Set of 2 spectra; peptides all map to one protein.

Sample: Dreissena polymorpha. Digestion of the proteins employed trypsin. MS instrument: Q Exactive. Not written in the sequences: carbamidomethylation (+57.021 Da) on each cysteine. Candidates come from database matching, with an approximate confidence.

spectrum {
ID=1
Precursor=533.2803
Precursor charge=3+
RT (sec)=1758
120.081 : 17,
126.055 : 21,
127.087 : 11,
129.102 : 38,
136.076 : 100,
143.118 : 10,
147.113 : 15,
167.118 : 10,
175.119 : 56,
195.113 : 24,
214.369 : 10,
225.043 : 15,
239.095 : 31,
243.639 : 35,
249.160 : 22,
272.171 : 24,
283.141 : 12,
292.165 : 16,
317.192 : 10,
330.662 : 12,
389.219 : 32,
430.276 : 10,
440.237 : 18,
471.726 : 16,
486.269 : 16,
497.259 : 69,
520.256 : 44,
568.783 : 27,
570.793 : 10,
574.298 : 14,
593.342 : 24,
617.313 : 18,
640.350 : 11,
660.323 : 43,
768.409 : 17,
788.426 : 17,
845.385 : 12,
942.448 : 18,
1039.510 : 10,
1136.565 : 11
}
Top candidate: VAPPPPPPGQYGGAHR (0.99)
Ion assignments: 175.12 [y1]; 440.24 [y4]; 497.26 [y5]; 660.32 [y6]; 330.66 [y6^2]; 942.45 [y9]; 471.73 [y9^2]; 1039.51 [y10]; 520.26 [y10^2]; 1136.57 [y11]; 568.78 [y11^2]; 617.31 [y12^2]; 143.12 [a2]; 167.12 [internal PP-28]; 195.11 [internal PP]; 283.14 [internal PGQ]; 292.17 [internal PPP]; 389.22 [internal PPPP]; 486.27 [internal PPPPP]; 574.30 [internal PPPPGQ]; 136.08 [Y immonium]

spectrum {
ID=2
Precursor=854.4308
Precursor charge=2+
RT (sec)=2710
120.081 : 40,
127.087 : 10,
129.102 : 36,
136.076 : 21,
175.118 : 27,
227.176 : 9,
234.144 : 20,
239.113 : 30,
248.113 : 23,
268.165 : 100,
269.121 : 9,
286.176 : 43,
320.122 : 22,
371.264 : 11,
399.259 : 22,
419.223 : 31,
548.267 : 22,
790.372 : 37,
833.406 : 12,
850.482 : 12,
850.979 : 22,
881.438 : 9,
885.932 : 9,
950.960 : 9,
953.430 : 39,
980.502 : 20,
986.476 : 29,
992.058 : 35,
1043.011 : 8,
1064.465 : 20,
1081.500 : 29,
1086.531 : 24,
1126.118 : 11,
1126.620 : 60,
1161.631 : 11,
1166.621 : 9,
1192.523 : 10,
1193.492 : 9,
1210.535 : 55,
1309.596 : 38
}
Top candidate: ATILVEQYNQEGQSK (0.99)
Ion assignments: 234.14 [y2]; 419.22 [y4]; 548.27 [y5]; 790.37 [y7]; 953.43 [y8]; 1081.50 [y9]; 1210.54 [y10]; 1309.60 [y11]; 286.18 [b3]; 399.26 [b4]; 129.10 [y1-18]; 1064.47 [y9-17]; 1192.52 [y10-18]; 1193.49 [y10-17]; 268.17 [b3-18]; 371.26 [a4]; 227.18 [internal IL]; 136.08 [Y immonium]

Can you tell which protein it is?
B30.2/SPRY domain-containing protein (DPMN_032399, A0A9D4RHX6).

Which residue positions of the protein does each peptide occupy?
ATILVEQYNQEGQSK (716-730), VAPPPPPPGQYGGAHR (777-792).

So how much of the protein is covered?
They cover 2% of the protein, 31 of its 1366 residues.